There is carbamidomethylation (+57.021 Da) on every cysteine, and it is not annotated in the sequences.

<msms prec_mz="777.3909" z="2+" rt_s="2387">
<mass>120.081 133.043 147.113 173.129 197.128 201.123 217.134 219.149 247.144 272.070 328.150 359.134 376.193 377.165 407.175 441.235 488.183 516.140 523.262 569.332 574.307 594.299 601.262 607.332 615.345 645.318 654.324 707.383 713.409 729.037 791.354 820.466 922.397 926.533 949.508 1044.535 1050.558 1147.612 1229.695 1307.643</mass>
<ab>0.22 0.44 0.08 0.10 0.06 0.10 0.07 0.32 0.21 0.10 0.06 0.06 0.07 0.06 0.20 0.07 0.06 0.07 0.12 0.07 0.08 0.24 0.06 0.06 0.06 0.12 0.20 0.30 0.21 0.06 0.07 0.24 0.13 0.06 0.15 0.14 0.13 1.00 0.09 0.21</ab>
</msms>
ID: FVCPTEIIAFSNR - 0.99
Formula: C70H108N18O20S
Monoisotopic mass: 1552.7708 Da
Error: -2.3 ppm
Matched intensity: 72%
Species: Homo sapiens
Observed mass: 1552.767 Da
Matched peaks:
- imm F, 120.081
- imm C(cam), 133.043
- a2, 219.149
- b2, 247.144
- PTE internal, 328.150
- y3, 376.193
- b3, 407.175
- PTEI internal, 441.235
- CPTE internal, 488.183
- y4, 523.262
- y10^2, 574.307
- y5, 594.299
- y11-H2O^2, 645.318
- y11^2, 654.324
- y6, 707.383
- y7, 820.466
- y8, 949.508
- y9, 1050.558
- y10, 1147.612
- y11, 1307.643

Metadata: Species sampled: Homo sapiens. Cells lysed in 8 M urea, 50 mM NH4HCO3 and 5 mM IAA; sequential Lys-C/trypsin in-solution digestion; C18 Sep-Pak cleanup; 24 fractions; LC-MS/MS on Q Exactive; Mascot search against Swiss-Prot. Recorded for this sample: run type: fraction series; strain: Hep3B; material: cells; health: hepatocellular carcinoma; method: Q Exactive, data-dependent LC-MS/MS; fraction: fraction 17. MS/MS fragmentation: HCD.